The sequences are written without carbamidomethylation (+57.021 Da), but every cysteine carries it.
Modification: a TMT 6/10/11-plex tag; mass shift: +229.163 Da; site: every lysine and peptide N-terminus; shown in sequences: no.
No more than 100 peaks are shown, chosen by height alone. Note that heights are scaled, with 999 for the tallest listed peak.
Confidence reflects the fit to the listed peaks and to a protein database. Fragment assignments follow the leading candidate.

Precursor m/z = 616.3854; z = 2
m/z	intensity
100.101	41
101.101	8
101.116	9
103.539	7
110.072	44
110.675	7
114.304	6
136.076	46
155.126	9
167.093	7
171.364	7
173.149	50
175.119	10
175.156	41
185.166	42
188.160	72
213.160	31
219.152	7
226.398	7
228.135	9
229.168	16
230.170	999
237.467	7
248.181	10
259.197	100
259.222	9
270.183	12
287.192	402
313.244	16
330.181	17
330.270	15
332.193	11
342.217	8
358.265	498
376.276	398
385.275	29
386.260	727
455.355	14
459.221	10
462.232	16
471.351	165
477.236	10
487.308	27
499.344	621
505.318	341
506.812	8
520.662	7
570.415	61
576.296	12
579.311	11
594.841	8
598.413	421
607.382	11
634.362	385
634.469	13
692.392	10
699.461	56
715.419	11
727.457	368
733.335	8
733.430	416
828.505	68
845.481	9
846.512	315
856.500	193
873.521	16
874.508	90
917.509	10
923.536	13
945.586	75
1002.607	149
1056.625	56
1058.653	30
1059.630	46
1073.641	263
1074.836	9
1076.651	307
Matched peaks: internal-VI-CO (185.17) | internal-VI (213.16) | tag ion (230.17) | a1 (259.20) | b1 (287.19) | a2 (358.27) | y1 (376.28) | b2 (386.26) | a3 (471.35) | y2-H2O (487.31) | b3 (499.34) | y2 (505.32) | a4 (570.42) | b4 (598.41) | p-H2O 2+ (607.38) | y3 (634.36) | a5 (699.46) | y4-H2O (715.42) | b5 (727.46) | y4 (733.43) | y5-H2O (828.51) | y5 (846.51) | b6 (856.50) | y6 (945.59)
Suggested sequence: GVIVEEK (confidence 0.99)
Modified residues: only the fixed ones
Precursor error: -2.2 ppm
Intensity explained: 80%
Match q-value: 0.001
Protein's organism: Homo sapiens
Peptide ends: one end was not made by the enzyme
Order taken from the database: none

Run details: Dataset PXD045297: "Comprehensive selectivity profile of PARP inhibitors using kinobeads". Sample origin: Homo sapiens. Recorded for this sample: material: lysate mix of HEK293, K-562, HepG2 cells and placenta; method: kinobeads pull-down, TMT labelled. Digestion protease: trypsin.